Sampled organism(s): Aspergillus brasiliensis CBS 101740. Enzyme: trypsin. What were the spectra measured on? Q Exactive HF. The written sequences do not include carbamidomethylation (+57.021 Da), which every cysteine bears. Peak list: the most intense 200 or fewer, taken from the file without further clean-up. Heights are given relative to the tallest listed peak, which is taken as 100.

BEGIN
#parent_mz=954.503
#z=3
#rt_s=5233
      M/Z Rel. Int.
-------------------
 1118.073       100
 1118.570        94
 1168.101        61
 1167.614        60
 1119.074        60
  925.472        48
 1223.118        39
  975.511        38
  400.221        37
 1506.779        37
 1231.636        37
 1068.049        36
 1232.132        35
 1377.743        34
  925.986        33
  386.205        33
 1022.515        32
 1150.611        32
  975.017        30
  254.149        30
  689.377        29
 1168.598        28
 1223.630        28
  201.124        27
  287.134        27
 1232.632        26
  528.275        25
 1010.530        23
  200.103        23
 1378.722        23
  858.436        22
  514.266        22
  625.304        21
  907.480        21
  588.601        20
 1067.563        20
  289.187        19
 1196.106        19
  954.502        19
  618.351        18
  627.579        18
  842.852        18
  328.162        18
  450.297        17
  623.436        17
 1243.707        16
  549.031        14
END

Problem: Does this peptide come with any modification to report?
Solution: The answer is no.

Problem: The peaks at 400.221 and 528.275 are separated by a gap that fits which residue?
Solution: The gap comes to 128.054. The residue that fits is glutamine (Q), residue mass 128.059.

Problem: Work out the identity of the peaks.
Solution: y5 = 618.351, y6 +A = 689.377, y8 +AF = 907.480, y9 +D = 1022.515, y10 +K = 1150.611, y13 +GGI = 1377.743, y14 +E = 1506.779, y17++ +TEI = 925.472, y18++ +V = 975.017, y19++ +A = 1010.530, y20++ +N = 1067.563, y21++ +T = 1118.073, y22++ +V = 1167.614, y23++ +Q = 1231.636, b2 +LS = 201.124, b4 +AQ = 400.221, b5 +Q = 528.275, y3-H2O = 386.205, y23-NH3++ = 1223.118, b3-H2O = 254.149, p+++ = 954.502, int(AQ) = 200.103, int(SAQ) = 287.134, int(AQQ) = 328.162, y18++ isotope = 975.511, y21++ isotope = 1118.570, y21++ 2nd isotope = 1119.074, y23-NH3++ isotope = 1223.630, y23++ isotope = 1232.132, y23++ 2nd isotope = 1232.632

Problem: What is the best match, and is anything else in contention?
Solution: LSAQQVTNAVTEIEGGIKDAFATIQEK - high

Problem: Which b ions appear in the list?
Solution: b2, b4 and b5.

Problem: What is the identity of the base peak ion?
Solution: m/z 1118.073 is y21++: the last 21 residues (TNAVTEIEGGIKDAFATIQEK), charge 2+.

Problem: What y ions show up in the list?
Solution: y5, y6, y8, y9, y10, y13, y14, y17, y18, y19, y20, y21, y22 and y23.

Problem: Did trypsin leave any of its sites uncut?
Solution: Cleavage was missed after K18, for a total of 1.